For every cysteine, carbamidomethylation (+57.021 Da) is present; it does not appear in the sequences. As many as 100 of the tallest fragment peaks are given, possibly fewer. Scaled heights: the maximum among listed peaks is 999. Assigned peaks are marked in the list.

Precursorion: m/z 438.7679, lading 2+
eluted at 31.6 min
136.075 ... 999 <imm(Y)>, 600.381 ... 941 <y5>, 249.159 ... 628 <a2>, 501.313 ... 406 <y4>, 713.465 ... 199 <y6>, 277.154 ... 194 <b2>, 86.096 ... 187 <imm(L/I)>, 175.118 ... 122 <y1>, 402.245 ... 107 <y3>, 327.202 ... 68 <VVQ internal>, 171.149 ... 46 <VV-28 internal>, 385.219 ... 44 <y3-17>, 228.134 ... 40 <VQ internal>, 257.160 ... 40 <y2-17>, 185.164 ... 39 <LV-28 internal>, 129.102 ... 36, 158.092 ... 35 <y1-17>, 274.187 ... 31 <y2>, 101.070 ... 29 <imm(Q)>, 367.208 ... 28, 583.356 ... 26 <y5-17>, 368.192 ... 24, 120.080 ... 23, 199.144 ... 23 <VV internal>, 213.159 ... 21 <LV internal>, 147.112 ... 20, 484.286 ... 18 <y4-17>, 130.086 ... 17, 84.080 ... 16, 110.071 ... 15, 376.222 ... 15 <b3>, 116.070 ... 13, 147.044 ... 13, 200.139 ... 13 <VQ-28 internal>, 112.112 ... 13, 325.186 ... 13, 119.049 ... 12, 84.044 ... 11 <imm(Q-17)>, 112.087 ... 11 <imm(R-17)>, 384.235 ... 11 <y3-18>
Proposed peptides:
1. YLVVQVR | 99%
Formula: C41H69N11O10
Share of listed intensity explained: 95%
Bond coverage: 6 of 6
Measured neutral mass: 875.521 Da
Residues the ladder does not order: none

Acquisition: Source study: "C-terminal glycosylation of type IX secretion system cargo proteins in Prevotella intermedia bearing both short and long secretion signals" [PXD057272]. The sample was obtained from Prevotella intermedia ATCC 25611 = DSM 20706. The sample: strain: ATCC 25611; medium: brain-heart infusion and tryptic soy broth with hemin, vitamin K and cysteine; time: 24 h growth. Peptides were generated by digestion with trypsin. The instrument used was Orbitrap Fusion Lumos.